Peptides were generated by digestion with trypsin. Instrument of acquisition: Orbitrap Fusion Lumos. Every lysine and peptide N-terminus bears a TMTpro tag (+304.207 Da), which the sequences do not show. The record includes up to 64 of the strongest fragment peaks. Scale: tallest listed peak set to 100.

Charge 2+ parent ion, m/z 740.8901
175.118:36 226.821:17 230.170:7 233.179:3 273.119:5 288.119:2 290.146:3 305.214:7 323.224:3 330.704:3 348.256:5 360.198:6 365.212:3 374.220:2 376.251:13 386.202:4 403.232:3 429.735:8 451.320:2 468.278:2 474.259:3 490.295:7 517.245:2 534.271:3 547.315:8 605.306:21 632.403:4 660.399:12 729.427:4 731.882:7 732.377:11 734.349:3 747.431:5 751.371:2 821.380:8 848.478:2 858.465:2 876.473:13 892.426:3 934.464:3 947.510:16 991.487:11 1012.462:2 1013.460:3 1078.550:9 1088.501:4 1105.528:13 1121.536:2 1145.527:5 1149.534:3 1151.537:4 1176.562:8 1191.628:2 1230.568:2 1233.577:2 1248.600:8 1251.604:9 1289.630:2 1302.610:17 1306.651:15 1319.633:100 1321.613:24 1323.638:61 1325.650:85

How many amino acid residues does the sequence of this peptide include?
The peptide is 11 residues long.

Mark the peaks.
175.118 → y_1
290.146 → y_2
403.232 → y_3
534.271 → y_4
605.306 → y_5
734.349 → y_6
821.380 → y_7
934.464 → y_8
991.487 → y_9
1105.528 → y_10
376.251 → b_1
490.295 → b_2
547.315 → b_3
660.399 → b_4
747.431 → b_5
876.473 → b_6
947.510 → b_7
1078.550 → b_8
1191.628 → b_9
1306.651 → b_10
273.119 → y_2-NH3
386.202 → y_3-NH3
517.245 → y_4-NH3
1088.501 → y_10-NH3
729.427 → b_5-H2O
858.465 → b_6-H2O
1289.630 → b_10-NH3
348.256 → a_1
632.403 → a_4
848.478 → a_6
731.882 → prec-H2O^2
732.377 → prec-NH3^2
288.119 → internal-SEA
305.214 → cleaved tag

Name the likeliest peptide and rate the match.
ANGLSEAMLDR
Confidence in the match: 99%

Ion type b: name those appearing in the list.
b1, b2, b3, b4, b5, b6, b7, b8, b9 and b10.

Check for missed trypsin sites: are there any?
None.